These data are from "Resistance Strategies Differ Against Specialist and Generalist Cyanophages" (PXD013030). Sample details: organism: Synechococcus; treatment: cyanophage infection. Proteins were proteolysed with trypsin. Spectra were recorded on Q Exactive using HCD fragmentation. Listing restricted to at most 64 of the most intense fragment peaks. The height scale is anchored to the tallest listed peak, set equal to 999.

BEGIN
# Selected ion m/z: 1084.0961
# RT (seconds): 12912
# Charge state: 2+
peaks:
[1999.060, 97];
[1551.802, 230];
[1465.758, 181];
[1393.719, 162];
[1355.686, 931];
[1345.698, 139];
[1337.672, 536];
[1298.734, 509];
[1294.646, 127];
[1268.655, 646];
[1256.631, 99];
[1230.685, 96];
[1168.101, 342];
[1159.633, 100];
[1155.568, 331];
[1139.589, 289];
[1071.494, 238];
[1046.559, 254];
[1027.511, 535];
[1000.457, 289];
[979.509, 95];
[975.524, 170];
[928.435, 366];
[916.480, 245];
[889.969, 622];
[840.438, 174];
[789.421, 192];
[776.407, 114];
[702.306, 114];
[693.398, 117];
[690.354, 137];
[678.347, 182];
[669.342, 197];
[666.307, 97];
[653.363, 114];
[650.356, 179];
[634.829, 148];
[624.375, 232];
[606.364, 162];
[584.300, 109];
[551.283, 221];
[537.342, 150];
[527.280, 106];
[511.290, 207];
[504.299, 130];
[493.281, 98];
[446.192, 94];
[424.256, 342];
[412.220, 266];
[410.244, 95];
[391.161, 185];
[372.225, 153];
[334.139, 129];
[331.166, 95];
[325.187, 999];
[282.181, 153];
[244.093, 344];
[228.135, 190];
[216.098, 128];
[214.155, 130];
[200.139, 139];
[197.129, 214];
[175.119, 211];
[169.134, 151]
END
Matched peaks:
mz,ion
325.187,PVQ internal
1355.686,b12
1268.655,b11
1337.672,b12-H2O
1027.511,b9
928.435,b8
424.256,PVQV internal
1155.568,b10
412.220,SPVQ internal
624.375,PVQVIS internal
1551.802,b14
551.283,b5
197.129,b2
650.356,b6
169.134,a2
537.342,PVQVI internal
666.307,PPEQVD internal
Proposed peptide: VPPEQVDYVQLSPVQVISVA (0.80); alternatively PVPEQVDYVQLSPVQVISVA (0.05)
The peaks leave doubt about the order of one residue pair.
Observed mass: 2166.178 Da